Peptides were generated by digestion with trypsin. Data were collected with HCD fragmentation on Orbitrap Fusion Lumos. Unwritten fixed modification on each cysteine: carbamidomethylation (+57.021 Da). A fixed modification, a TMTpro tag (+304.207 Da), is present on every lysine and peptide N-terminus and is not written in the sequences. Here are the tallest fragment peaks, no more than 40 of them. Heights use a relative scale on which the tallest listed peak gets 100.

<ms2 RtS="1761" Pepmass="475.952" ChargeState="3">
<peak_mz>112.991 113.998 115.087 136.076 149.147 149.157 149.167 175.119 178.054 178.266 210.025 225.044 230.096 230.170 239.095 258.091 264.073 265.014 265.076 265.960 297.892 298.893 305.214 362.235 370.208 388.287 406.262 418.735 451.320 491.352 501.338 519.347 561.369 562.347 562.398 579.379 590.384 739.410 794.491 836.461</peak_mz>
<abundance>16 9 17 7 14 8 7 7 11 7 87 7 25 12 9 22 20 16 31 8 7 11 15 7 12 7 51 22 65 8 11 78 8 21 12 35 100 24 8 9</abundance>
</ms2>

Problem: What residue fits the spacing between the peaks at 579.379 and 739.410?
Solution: The gap comes to 160.031. The residue that fits is cysteine (C) with carbamidomethylation, residue mass 160.031.

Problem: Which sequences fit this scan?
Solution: TIAPCQK (confidence 99%)

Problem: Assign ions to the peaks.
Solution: internal PC-CO = 230.10; internal PC = 258.09; cleaved tag = 305.21; y3^2 = 370.21; b1 = 406.26; y4^2 = 418.74; y1 = 451.32; a2 = 491.35; b2-H2O = 501.34; b2 = 519.35; y2-H2O = 561.37; y2-NH3 = 562.35; y2 = 579.38; b3 = 590.38; y3 = 739.41; y4 = 836.46

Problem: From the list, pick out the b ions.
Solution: b1, b2 and b3.

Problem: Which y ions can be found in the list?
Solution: y1, y2, y3 and y4.

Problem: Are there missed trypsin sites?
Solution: No missed cleavages.

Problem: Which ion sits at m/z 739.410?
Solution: The ion y3 accounts for m/z 739.410: the last 3 residues (CQK), charge 1+.